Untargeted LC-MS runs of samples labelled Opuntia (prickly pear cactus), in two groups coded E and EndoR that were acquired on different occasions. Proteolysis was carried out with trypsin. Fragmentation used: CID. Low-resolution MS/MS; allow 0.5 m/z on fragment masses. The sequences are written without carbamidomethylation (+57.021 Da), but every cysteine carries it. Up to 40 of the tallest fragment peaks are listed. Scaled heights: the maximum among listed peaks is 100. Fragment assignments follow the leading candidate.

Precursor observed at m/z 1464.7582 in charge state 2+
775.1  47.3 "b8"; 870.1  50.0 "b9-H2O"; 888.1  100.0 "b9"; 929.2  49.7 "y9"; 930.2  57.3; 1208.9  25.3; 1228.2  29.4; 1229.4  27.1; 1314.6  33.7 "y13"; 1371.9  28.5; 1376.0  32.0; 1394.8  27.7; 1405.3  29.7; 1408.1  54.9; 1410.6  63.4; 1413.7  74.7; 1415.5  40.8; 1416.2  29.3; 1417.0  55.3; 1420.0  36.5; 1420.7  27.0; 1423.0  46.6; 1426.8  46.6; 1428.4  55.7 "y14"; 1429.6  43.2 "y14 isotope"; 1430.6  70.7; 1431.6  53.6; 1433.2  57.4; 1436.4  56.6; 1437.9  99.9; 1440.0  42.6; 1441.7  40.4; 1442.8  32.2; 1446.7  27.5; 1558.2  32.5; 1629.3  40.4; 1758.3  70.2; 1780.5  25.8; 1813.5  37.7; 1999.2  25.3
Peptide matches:
1) AFADALDAIPMALAENSGLQPIETLSAAK (prob. 90%)
Chemical formula: C129H210N32O43S; Theoretical neutral mass: 2927.4950 Da; Error: +2.3 ppm; Intensity explained: 21%; Cleavages seen: 5 of 28; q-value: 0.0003; Measured neutral mass: 2927.502 Da